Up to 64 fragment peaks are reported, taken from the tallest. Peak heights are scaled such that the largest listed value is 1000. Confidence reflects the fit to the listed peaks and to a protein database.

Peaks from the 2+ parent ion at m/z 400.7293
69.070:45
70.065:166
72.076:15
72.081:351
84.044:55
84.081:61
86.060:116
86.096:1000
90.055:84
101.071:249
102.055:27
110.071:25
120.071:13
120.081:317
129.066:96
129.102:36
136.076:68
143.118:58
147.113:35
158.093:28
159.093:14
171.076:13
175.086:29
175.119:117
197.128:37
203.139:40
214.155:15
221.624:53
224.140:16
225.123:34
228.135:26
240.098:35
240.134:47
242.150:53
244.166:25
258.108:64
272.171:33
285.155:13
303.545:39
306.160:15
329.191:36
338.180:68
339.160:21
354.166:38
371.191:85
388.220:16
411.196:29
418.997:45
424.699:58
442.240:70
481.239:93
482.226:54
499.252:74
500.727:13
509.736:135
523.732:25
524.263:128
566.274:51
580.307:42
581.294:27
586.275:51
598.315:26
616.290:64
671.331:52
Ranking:
  QLEQVIA, 0.95
Formula: C35H61N9O12
Monoisotopic mass: 799.4440 Da
Precursor mass error: +0.1 ppm
Explained intensity: 51%
Cleavages seen: 5 of 6
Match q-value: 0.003
Ion assignments: 86.096 Imm-L/I | 72.081 Imm-V | 101.071 a1 | 481.239 b4-18 | 371.191 b3 | 90.055 y1 | 499.252 b4 | 258.108 internal EQ | 84.044 Imm-E-18 | 482.226 b4-17 | 242.150 b2 | 580.307 b5-18 | 203.139 y2 | 354.166 b3-17 | 240.098 internal EQ-18 | 225.123 b2-17 | 581.294 b5-17 | 102.055 Imm-E | 598.315 b5 | 228.135 internal QV | 224.140 b2-18 | 214.155 a2

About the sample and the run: Species of origin: Homo sapiens. The proteins underwent trypsin digestion. Instrument used: Q Exactive HF. Fragmentation used: HCD.